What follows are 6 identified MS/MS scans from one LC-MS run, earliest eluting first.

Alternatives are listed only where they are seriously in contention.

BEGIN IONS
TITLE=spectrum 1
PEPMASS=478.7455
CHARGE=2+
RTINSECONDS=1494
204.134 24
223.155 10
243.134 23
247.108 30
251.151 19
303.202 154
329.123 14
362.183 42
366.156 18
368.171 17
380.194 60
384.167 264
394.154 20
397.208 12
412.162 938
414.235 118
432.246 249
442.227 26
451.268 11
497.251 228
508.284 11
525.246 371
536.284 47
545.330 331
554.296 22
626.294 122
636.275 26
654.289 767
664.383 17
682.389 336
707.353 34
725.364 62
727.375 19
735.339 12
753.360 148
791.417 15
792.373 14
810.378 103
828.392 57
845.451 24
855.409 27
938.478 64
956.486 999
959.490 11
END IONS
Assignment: [Gln->pyro-Glu]-QYHIEVGK, probability 0.99
PTMs: cyclisation to pyroglutamate on the N-terminus; Precursor error: +0.1 ppm; Backbone bonds with an ion: 7 of 7; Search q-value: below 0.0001
Peak identities: 956.486 [prec], 412.162 [b3], 654.289 [b5], 525.246 [b4], 682.389 [y6], 545.330 [y5], 384.167 [a3], 432.246 [y4], 497.251 [a4], 303.202 [y3], 753.360 [b6], 626.294 [a5], 414.235 [y4-H2O], 810.378 [b7], 725.364 [a6], 380.194 [HIE internal], 362.183 [HIE-H2O internal], 247.108 [a2], 636.275 [b5-H2O], 845.451 [y7], 204.134 [y2], 243.134 [IE internal], 394.154 [b3-H2O], 251.151 [HI internal], 664.383 [y6-H2O], 792.373 [b7-H2O], 223.155 [HI-CO internal]

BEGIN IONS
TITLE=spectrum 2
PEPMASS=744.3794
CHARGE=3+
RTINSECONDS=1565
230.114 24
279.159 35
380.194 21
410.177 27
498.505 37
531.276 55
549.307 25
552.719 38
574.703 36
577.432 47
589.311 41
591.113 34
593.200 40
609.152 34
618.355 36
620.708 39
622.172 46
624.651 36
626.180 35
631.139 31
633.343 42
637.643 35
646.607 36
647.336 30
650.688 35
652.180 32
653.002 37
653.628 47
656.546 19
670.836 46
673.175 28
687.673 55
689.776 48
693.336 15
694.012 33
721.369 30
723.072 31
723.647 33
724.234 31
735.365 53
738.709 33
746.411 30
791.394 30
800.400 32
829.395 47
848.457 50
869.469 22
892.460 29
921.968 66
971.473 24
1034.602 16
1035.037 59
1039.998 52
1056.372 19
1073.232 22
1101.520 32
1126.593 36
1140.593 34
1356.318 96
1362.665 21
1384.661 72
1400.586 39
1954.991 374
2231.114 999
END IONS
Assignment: YLNGYEEHKHLTLSISGNR, probability 0.90
PTMs: none; Precursor error: +1.5 ppm; Backbone bonds with an ion: 6 of 18; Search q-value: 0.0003; Protein's organism: Flavobacterium johnsoniae
Peak identities: 2231.114 [prec], 1954.991 [y17], 1384.661 [b11], 633.343 [y6], 738.709 [prec-NH3+++], 746.411 [y7], 791.394 [b13-NH3++], 892.460 [y15++], 549.307 [y10++]

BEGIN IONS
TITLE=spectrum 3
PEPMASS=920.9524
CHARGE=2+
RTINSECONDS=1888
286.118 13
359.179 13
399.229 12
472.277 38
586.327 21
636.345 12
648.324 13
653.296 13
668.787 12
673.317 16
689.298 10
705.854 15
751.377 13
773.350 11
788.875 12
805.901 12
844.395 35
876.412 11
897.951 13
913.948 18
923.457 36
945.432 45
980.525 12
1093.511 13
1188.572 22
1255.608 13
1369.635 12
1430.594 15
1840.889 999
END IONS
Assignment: TEKLNYFTTAGYNYR, probability 0.90
PTMs: none; Precursor error: +6.0 ppm; Backbone bonds with an ion: 5 of 14; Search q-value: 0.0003; Protein's organism: Flavobacterium johnsoniae
Peak identities: 1840.889 [prec], 945.432 [y8], 472.277 [b4], 844.395 [y7], 586.327 [b5], 1369.635 [y11], 805.901 [y13++]

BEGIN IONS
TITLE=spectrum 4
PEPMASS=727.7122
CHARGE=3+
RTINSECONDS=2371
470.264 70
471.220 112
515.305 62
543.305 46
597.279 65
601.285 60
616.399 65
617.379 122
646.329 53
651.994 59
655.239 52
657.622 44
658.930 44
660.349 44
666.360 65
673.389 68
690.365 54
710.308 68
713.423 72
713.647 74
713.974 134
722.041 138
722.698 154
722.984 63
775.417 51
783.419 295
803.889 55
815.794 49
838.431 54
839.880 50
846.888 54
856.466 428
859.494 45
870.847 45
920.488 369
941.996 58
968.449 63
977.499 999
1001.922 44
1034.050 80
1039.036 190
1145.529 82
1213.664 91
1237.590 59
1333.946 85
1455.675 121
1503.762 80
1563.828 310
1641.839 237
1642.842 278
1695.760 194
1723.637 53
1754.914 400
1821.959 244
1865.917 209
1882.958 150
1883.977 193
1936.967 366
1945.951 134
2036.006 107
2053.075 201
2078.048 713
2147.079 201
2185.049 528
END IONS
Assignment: NLDQFSMNTALSKDILKDK, probability 0.90
PTMs: none; Precursor error: +0.0 ppm; Backbone bonds with an ion: 6 of 18; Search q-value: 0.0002; Protein's organism: Flavobacterium johnsoniae
Peak identities: 977.499 [y17++], 1936.967 [y17-NH3], 1563.828 [y14], 1821.959 [y16-NH3], 722.041 [prec-NH3+++], 471.220 [b4], 1034.050 [y18++], 713.423 [y6-H2O], 673.389 [y12++], 616.399 [y5]

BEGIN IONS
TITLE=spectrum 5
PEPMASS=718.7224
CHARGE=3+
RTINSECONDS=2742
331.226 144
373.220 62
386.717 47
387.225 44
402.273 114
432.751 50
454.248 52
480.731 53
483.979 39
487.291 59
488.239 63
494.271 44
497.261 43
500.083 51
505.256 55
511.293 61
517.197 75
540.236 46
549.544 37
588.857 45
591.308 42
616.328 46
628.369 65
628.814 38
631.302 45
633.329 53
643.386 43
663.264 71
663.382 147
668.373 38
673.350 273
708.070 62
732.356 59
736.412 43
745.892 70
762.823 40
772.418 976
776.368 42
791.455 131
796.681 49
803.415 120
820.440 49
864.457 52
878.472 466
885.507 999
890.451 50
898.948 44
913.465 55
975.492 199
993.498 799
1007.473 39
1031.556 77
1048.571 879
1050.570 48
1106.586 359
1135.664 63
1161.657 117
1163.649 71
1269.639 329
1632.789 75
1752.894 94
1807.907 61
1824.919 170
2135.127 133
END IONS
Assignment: KTSGLEGVLYIDSQNFAIAK, probability 0.99
PTMs: none; Precursor error: +4.0 ppm; Backbone bonds with an ion: 12 of 19; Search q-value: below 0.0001
Peak identities: 885.507 [b9], 772.418 [b8], 1048.571 [b10], 993.498 [y9], 878.472 [y8], 1106.586 [y10], 1269.639 [y11], 673.350 [b7], 975.492 [y9-H2O], 663.382 [y6], 791.455 [y7], 803.415 [b15++], 1161.657 [b11], 402.273 [y4], 1752.894 [b16], 1031.556 [b10-NH3], 488.239 [y9-H2O++], 487.291 [b5], 386.717 [b8++], 616.328 [b6], 497.261 [y9++]

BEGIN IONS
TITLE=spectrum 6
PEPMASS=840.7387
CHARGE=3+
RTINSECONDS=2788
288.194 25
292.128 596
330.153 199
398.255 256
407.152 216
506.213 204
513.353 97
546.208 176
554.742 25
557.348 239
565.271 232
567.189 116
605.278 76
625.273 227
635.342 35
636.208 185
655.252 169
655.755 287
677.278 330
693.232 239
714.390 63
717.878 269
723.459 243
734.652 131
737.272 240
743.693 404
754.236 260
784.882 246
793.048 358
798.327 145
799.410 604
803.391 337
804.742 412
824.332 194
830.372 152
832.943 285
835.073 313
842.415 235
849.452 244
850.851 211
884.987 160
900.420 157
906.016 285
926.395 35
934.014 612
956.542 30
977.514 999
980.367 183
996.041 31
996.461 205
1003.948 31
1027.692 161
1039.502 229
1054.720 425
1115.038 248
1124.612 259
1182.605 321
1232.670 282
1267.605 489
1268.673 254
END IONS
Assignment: SGFDC[Carbamidomethyl]SGLVYTTFESENIKLPR, probability 0.90
PTMs: carbamidomethylation on C5; Precursor error: -2.4 ppm; Backbone bonds with an ion: 10 of 21; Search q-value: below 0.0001
Peak identities: 977.514 [y17++], 934.014 [y16++], 799.410 [y13++], 292.128 [b3], 743.693 [y19+++], 835.073 [prec-NH3+++], 1232.670 [y10], 717.878 [y12++], 1115.038 [y19++], 723.459 [y6-NH3], 693.232 [b7-H2O], 407.152 [b4], 824.332 [b8], 636.208 [b6-H2O], 567.189 [b5], 513.353 [y4], 956.542 [y8]

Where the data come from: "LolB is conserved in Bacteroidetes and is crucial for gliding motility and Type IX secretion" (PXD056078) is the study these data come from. This sample is of Flavobacterium johnsoniae origin. Outer membrane fractions of Flavobacterium johnsoniae wild type and lolA1 or lolB1 deletion strains grown in rich CYE medium were compared by label-free proteomics. The aim was to see which outer membrane proteins and lipoproteins, especially gliding and Type IX secretion components, depend on LolA1 and LolB1. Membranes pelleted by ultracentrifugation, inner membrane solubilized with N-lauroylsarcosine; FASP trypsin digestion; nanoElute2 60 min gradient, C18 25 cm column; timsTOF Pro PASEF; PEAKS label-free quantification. Digestion of the proteins employed trypsin. These spectra were measured on timsTOF Pro.